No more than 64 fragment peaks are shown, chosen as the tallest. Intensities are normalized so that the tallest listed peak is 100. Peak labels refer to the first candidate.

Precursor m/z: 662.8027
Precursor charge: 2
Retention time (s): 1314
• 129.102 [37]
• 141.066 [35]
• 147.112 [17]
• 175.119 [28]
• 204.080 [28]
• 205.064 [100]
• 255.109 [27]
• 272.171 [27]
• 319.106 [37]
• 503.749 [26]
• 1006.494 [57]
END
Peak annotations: 129.102 y1-H2O+ | 141.066 b2-CH4SO+ | 147.112 y1+ | 205.064 b2+ | 255.109 b3-CH4SO+ | 319.106 b3+ | 503.749 y10++ | 1006.494 y10+
Peptide: M(+15.99)GNPGQANYSAAK - more likely than not
Observed mass: 1323.591 Da

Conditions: Biological source: Synechococcus elongatus PCC 7942 = FACHB-805. The sample: strain: PCC 7942; material: isolated thylakoid membranes; genotype: wild type; medium: BG11; treatment: growth light (40 µmol photons m-2 s-1); time: 14 days. Digestion was done with trypsin. Instrument for these spectra: Q Exactive.